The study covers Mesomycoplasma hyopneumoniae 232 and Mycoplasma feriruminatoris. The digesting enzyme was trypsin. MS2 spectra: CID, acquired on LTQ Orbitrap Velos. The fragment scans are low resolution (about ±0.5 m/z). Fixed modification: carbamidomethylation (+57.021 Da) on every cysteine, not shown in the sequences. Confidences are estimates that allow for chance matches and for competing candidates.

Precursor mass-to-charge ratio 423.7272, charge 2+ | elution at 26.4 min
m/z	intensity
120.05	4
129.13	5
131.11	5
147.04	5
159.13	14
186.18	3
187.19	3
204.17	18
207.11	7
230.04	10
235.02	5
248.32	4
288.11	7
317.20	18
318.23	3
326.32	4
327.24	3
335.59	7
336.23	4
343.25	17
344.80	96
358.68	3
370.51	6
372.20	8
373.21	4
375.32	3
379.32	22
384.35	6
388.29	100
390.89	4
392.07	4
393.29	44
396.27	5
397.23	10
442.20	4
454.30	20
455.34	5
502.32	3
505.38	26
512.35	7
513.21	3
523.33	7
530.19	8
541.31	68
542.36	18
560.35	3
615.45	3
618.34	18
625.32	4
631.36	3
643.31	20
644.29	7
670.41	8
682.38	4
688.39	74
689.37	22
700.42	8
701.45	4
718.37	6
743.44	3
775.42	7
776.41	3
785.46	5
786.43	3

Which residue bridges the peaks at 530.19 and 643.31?
The difference is 113.12, which corresponds to leucine or isoleucine (L/I), residue mass 113.08.

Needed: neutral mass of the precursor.
A neutral mass of 845.440 Da follows from (m/z − 1.00728) × 2.

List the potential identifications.
ASFSHIGK
Est. probability: 99%
Lower-ranked matches: -

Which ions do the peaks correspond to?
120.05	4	imm(F)
129.13	5	y1-H2O
131.11	5	a2
147.04	5	y1
159.13	14	b2
186.18	3	y2-H2O
187.19	3	y2-NH3
204.17	18	y2
207.11	7	n/a
230.04	10	n/a
235.02	5	n/a
248.32	4	n/a
288.11	7	b3-H2O
317.20	18	y3
318.23	3	n/a
326.32	4	n/a
327.24	3	n/a
335.59	7	n/a
336.23	4	n/a
343.25	17	n/a
344.80	96	y6 2+
358.68	3	n/a
370.51	6	n/a
372.20	8	n/a
373.21	4	n/a
375.32	3	n/a
379.32	22	y7-H2O 2+
384.35	6	n/a
388.29	100	y7 2+
390.89	4	n/a
392.07	4	n/a
393.29	44	b4
396.27	5	n/a
397.23	10	n/a
442.20	4	n/a
454.30	20	y4
455.34	5	y4 isotope
502.32	3	n/a
505.38	26	n/a
512.35	7	n/a
513.21	3	n/a
523.33	7	y5-H2O
530.19	8	b5
541.31	68	y5
542.36	18	y5 isotope
560.35	3	n/a
615.45	3	n/a
618.34	18	n/a
625.32	4	b6-H2O
631.36	3	n/a
643.31	20	b6
644.29	7	b6 isotope
670.41	8	y6-H2O
682.38	4	b7-H2O
688.39	74	y6
689.37	22	y6 isotope
700.42	8	b7
701.45	4	b7 isotope
718.37	6	n/a
743.44	3	n/a
775.42	7	y7
776.41	3	y7 isotope
785.46	5	n/a
786.43	3	n/a

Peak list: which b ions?
b2, b4, b5, b6 and b7.

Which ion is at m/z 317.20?
Identity of m/z 317.20: y3 - the last 3 residues (IGK), charge 1+.